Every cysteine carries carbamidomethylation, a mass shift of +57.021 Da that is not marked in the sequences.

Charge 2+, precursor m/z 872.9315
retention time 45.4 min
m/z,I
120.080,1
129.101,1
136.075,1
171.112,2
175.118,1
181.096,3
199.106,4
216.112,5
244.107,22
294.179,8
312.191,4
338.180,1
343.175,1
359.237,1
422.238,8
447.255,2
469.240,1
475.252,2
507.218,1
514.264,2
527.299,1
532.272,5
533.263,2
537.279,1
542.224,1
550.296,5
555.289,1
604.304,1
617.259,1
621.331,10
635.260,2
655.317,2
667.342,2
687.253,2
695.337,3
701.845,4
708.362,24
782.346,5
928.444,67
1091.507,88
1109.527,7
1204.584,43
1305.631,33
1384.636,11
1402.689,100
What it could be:
* GWVPTLYGYSAQGAFK - 99%
Modified residues: none; Chemical formula: C84H117N19O22; Calculated mass: 1743.8621 Da; Precursor mass error: -7.8 ppm; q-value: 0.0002
Ions assigned:
  120.080 Imm-F
  129.101 y_1-H2O
  136.075 Imm-Y
  171.112 int. PT-CO
  181.096 int. PT-H2O
  199.106 int. PT
  216.112 a_2
  244.107 b_2
  294.179 y_2
  312.191 int. PTL
  343.175 b_3
  422.238 y_4
  475.252 int. PTLY
  532.272 int. PTLYG
  533.263 y_5-NH3
  550.296 y_5
  604.304 y_6-NH3
  621.331 y_6
  695.337 int. PTLYGY
  701.845 y_13 2+
  708.362 y_7
  928.444 y_9
  1091.507 y_10
  1204.584 y_11
  1305.631 y_12
  1402.689 y_13

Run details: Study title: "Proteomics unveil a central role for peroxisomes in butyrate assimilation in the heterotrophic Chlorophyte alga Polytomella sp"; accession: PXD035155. The sample is from Polytomella sp. SAG 198.80. Experimental condition: strain: SAG 198.80; material: cells; medium: HAP medium with acetate (1 gC/L); time: exponential growth phase. Digestion was done with trypsin. Measured on Q Exactive HF.